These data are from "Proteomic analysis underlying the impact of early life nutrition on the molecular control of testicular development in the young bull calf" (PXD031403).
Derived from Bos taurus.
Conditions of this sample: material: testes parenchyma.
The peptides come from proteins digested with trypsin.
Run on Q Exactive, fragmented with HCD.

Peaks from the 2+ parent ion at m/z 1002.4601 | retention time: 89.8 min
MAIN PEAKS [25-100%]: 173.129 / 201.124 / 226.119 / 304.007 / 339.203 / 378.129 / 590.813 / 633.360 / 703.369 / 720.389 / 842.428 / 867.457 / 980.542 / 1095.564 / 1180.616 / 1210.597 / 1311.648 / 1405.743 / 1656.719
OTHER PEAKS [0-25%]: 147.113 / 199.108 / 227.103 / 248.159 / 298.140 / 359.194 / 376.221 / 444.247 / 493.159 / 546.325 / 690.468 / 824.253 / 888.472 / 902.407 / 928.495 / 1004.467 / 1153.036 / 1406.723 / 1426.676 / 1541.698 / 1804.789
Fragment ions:
mz,ion
867.457,y8+
720.389,y7+
173.129,a2+
201.124,b2+
1656.719,y15+
980.542,y9+
1095.564,y10+
633.360,y6+
703.369,y7-NH3+
1210.597,y11+
1311.648,y12+
378.129,internal-FDD
1426.676,y13+
493.159,internal-FDDD
376.221,y3+
546.325,y5+
1541.698,y14+
248.159,y2+
147.113,y1+
359.194,y3-NH3+
902.407,y16++
First choice: SIFDDDTDDIFSSGIQTK (prob. 99%)
Modifications: none; Elemental formula: C86H130N20O35; Theoretical neutral mass: 2002.9007 Da; Intensity explained: 59%; Bonds covered: 15 of 17; Source protein: WASH complex subunit 2A (WASHC2A, F1MTG3); Species: Bos taurus